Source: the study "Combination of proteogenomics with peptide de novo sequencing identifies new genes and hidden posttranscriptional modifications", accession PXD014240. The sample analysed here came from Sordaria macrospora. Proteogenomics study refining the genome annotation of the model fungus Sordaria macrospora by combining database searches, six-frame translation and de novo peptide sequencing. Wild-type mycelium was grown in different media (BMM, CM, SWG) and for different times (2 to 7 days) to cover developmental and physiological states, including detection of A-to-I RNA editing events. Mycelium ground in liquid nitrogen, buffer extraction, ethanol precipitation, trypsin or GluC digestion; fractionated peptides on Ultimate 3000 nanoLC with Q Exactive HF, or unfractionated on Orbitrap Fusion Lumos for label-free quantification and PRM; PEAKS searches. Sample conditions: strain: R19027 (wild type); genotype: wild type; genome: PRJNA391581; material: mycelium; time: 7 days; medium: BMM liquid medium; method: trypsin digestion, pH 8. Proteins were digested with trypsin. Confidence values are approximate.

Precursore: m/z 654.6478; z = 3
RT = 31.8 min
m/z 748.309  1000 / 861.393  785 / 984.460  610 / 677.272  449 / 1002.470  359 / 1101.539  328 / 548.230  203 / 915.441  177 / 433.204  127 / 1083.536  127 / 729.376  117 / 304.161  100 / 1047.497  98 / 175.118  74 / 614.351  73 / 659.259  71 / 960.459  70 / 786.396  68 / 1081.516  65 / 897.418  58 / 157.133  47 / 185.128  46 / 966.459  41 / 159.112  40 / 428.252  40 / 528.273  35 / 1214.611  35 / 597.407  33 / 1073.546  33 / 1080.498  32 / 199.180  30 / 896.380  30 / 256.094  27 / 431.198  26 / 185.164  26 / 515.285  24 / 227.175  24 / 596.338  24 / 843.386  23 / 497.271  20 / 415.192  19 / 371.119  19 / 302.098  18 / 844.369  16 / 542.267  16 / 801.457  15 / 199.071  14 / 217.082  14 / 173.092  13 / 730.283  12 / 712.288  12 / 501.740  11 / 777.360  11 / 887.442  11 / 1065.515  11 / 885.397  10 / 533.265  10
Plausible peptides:
* KAVESVDGESVLAEDEER - 0.99
Modified residues: none; Calculated mass: 1960.9225 Da; Mass error: -0.5 ppm; Bonds covered: 14 of 17
Ion assignments:
mz,ion
175.118,y1+
304.161,y2+
433.204,y3+
548.230,y4+
677.272,y5+
748.309,y6+
861.393,y7+
431.198,y7++
960.459,y8+
1047.497,y9+
428.252,b4+
515.285,b5+
614.351,b6+
729.376,b7+
786.396,b8+
915.441,b9+
1002.470,b10+
501.740,b10++
1101.539,b11+
415.192,y3-H2O+
659.259,y5-H2O+
843.386,y7-H2O+
844.369,y7-NH3+
497.271,b5-H2O+
596.338,b6-H2O+
984.460,b10-H2O+
1083.536,b11-H2O+
542.267,b11-H2O++
885.397,b17-H2O++
887.442,a9+
1073.546,a11+
157.133,int(LA-CO)
185.128,int(LA)
199.071,int(ES-H2O)
217.082,int(ES)
302.098,int(DGE)